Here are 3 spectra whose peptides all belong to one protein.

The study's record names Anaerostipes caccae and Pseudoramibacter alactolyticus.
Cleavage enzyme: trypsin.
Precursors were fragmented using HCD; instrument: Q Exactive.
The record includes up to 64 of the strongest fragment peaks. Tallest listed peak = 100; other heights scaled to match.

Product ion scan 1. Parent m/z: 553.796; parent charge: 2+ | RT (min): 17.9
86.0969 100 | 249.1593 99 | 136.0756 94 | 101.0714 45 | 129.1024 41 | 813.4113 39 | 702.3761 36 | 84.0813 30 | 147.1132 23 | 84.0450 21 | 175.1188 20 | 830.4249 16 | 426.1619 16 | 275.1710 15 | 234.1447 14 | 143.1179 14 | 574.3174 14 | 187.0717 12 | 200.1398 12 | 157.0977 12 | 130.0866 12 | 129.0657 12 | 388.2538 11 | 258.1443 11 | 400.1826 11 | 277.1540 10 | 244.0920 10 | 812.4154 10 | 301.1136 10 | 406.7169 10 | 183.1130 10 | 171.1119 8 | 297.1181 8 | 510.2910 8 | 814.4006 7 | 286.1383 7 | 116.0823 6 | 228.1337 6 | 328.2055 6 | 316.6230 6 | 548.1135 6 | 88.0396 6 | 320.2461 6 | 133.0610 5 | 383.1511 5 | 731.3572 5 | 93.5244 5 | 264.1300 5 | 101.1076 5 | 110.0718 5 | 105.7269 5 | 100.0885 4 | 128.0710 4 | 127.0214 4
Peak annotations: {"imm E-H2O": 84.0450, "imm K-NH3": 84.0813, "imm L/I": 86.0969, "imm Q": 101.0714, "imm K": 101.1076, "internal-GA": 129.0657, "y1-H2O": 129.1024, "y1-NH3": 130.0866, "imm Y": 136.0756, "y1": 147.1132, "internal-GE": 187.0717, "a2": 249.1593, "y2-NH3": 258.1443, "y2": 275.1710, "b2": 277.1540, "y3": 388.2538, "y8-H2O++": 406.7169, "y5": 574.3174, "y7": 702.3761, "y8-NH3": 813.4113, "b8-H2O": 814.4006}
Leading candidate: YIQGAGELQK
P(correct): 0.99

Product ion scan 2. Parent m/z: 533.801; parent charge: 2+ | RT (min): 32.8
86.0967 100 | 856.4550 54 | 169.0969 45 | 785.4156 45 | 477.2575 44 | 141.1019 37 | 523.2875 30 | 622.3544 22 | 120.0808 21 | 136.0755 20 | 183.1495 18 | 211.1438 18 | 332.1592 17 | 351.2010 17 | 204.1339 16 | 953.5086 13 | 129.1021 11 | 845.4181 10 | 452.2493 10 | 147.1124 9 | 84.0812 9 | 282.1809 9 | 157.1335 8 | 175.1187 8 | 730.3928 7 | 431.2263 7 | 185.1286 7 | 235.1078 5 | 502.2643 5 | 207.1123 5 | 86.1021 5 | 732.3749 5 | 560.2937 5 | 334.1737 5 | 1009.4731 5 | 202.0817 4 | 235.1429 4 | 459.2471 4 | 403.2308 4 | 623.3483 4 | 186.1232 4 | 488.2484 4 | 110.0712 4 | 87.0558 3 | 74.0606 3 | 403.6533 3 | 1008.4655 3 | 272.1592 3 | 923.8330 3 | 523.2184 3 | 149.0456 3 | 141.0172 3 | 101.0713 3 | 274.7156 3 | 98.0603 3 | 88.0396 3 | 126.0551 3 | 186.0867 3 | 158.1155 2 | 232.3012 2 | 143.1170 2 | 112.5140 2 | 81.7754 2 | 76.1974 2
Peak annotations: {"imm T": 74.0606, "imm K-NH3": 84.0812, "imm L/I": 86.0967, "imm F": 120.0808, "y1-H2O": 129.1021, "imm Y": 136.0755, "internal-PA-CO": 141.1019, "y1": 147.1124, "internal-PA": 169.0969, "a2": 183.1495, "y2-H2O": 186.1232, "y2": 204.1339, "internal-AY-CO": 207.1123, "b2": 211.1438, "internal-AY": 235.1078, "internal-VAT": 272.1592, "b3": 282.1809, "internal-PAY": 332.1592, "y3-NH3": 334.1737, "y3": 351.2010, "internal-PAYV": 431.2263, "y4": 452.2493, "y9++": 477.2575, "internal-PAYVA": 502.2643, "y5": 523.2875, "y6": 622.3544, "y7": 785.4156, "y8": 856.4550, "y9": 953.5086}
Leading candidate: LPAYVATFGK
P(correct): 0.99

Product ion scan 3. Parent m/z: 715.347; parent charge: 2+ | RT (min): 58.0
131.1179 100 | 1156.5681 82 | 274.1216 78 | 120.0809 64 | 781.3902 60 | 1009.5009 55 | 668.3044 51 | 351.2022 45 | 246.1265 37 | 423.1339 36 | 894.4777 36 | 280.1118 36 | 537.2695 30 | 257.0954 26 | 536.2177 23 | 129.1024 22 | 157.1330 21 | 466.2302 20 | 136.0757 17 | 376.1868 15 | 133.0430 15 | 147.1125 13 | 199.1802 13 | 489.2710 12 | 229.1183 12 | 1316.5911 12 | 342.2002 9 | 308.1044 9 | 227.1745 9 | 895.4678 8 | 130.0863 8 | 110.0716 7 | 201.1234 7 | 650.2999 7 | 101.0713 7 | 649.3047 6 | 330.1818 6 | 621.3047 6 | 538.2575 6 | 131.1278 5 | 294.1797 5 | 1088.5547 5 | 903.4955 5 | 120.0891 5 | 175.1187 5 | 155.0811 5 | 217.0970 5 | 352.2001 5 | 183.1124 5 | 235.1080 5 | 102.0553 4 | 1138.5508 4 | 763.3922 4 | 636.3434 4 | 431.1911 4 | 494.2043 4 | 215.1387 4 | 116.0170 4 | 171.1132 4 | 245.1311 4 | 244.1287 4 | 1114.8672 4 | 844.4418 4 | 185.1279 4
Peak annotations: {"imm F": 120.0809, "y1-H2O": 129.1024, "y1-NH3": 130.0863, "imm C(cam)": 133.0430, "y1": 147.1125, "internal-IL-CO": 199.1802, "internal-DI-CO": 201.1234, "internal-IL": 227.1745, "internal-DI": 229.1183, "internal-LM": 245.1311, "a2": 246.1265, "b2": 274.1216, "internal-C[+57.0215]F-CO": 280.1118, "y2": 294.1797, "internal-C[+57.0215]F": 308.1044, "internal-DIL": 342.2002, "y3": 351.2022, "internal-FDI": 376.1868, "internal-C[+57.0215]FD": 423.1339, "y4": 466.2302, "internal-FDIL": 489.2710, "b4": 536.2177, "y5": 537.2695, "a5": 621.3047, "b5": 649.3047, "y6-H2O": 650.2999, "y6": 668.3044, "y7": 781.3902, "y8": 894.4777, "y9": 1009.5009, "y10-H2O": 1138.5508, "y10": 1156.5681, "y11": 1316.5911}
Leading candidate: LC[+57.0215]FDILMADGFK
P(correct): 0.99

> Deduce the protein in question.
Glycerol dehydrogenase (HMP0721_1095, E6MGG2, Pseudoramibacter alactolyticus).

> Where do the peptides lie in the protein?
YIQGAGELQK (11-20), LPAYVATFGK (21-30), LCFDILMADGFK (205-216).

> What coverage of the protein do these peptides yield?
Residues covered: 32; residues in the protein: 366; coverage: 9%.